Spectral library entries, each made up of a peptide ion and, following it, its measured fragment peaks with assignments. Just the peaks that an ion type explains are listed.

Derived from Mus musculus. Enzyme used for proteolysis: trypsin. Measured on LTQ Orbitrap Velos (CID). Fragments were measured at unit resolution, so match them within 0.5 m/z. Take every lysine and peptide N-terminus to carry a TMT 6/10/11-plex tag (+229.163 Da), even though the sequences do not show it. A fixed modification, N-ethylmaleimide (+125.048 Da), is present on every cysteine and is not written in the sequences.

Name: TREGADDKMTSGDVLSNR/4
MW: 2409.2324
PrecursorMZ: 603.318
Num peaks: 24
376.23 26 y3
430.23 100 b6^2+
487.82 85 b7^2+
489.37 20 y4
531.36 8 y10-H2O^2+
570.29 14 y5-H2O or b12^3+
571.40 23 y5-NH3
572.47 12 y5-NH3 M+1
588.29 75 y5
589.14 17 y5 M+1
608.38 42 b13^3+
641.45 36 b14^3+
708.18 12 b16^3+
719.03 77 y11^2+
727.50 12 b5-NH3
760.28 10 y7
773.60 9 b10-H2O^2+
776.52 74 y12^2+
830.33 13 y8-NH3
834.22 10 y13^2+
847.42 12 y8
848.43 8 y8 M+1
912.01 15 b13^2+
948.48 7 y9
Posterior probability: 99%